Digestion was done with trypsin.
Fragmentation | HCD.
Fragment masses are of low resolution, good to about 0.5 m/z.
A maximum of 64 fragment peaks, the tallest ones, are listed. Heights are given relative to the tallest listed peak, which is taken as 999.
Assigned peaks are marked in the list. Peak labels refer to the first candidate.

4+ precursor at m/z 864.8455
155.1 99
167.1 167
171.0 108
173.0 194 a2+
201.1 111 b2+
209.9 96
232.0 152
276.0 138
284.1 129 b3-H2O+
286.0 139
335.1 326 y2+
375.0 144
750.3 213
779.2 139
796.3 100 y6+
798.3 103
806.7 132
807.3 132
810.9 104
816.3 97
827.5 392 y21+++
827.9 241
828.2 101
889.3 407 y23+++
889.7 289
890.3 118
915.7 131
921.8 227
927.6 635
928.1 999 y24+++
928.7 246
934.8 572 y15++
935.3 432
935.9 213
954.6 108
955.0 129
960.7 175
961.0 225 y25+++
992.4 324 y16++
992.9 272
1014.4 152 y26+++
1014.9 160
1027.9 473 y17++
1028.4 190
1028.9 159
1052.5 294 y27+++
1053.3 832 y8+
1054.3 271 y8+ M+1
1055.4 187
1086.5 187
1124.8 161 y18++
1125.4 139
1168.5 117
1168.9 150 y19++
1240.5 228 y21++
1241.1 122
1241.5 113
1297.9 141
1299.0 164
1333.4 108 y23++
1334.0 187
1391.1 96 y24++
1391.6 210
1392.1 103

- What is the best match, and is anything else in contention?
  1. LSTDC(cam)VDADGSSH(cam)ADGAEWTRDPC(cam)TAC(cam)EC(cam)R (prob. 0.85)

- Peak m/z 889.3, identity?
  mz=889.3; ion=y23+++; description=the last 23 residues (ADGSSHADGAEWTRDPCTACECR), charge 3+